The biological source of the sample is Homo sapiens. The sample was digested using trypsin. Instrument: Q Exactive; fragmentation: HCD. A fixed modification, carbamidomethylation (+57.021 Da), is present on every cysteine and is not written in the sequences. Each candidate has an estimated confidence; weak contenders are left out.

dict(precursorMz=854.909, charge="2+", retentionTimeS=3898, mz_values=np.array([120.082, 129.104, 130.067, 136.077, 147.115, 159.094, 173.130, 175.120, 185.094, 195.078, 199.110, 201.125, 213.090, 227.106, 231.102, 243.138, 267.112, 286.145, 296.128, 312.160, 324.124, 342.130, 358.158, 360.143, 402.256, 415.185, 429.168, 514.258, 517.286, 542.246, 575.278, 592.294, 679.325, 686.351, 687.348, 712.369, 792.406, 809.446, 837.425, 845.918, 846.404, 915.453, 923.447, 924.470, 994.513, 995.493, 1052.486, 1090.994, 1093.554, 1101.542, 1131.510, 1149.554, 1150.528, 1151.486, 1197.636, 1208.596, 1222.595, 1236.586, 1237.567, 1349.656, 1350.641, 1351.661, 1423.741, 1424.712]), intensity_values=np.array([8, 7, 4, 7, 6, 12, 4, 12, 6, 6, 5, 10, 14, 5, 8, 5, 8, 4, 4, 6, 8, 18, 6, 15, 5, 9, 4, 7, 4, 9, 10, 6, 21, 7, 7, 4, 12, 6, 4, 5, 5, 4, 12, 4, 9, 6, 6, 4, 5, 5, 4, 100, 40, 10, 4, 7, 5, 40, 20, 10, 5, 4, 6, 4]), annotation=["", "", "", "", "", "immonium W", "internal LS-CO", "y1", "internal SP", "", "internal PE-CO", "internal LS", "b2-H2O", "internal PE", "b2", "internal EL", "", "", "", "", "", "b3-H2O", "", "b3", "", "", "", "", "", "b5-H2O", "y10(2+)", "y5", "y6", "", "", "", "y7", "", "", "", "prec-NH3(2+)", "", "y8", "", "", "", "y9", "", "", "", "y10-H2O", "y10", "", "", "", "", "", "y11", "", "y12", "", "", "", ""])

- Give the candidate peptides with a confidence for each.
  ETELSPEMISSGSWR, very strong, 99%

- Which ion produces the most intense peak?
  Ion: y10. m/z: 1149.554. Corresponds to the last 10 residues (PEMISSGSWR), charge 1+.

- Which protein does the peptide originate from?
  Phenylalanine--tRNA ligase alpha subunit (FARSA, Q9Y285), residues 189 to 203.

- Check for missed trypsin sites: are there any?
  Missed sites: 0.